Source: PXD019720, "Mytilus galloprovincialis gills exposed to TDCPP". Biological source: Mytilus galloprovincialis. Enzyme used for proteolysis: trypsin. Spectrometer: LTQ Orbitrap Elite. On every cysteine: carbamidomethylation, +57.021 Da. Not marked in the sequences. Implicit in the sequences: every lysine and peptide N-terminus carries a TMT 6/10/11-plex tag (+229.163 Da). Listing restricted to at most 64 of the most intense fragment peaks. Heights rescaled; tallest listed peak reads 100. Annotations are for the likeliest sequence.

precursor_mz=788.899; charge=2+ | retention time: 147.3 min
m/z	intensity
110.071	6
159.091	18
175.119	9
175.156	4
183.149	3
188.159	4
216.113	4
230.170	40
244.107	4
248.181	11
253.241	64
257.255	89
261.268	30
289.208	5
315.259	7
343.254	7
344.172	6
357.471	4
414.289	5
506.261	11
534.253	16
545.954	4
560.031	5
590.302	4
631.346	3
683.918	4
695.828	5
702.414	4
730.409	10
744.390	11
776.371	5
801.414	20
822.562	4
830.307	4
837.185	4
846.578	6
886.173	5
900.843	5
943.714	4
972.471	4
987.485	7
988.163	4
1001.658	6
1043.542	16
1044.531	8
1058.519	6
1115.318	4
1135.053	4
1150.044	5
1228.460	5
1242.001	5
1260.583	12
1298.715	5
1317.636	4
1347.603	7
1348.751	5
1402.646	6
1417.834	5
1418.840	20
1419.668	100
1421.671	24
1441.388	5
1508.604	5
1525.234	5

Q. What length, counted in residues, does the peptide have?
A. Its length is 12 residues.

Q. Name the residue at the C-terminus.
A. Arginine [R].

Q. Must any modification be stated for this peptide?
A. None to report.

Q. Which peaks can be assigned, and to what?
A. 230.170 cleaved tag, 801.414 b6, 159.091 imm. W, 534.253 b3, 1043.542 y9, 1260.583 y11, 506.261 a3, 744.390 b5, 175.119 y1, 987.485 b7, 1058.519 b8, 344.172 y2-17, 776.371 y6, 289.208 a1, 590.302 y5

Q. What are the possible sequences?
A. SGCPLGWATGWR (confident)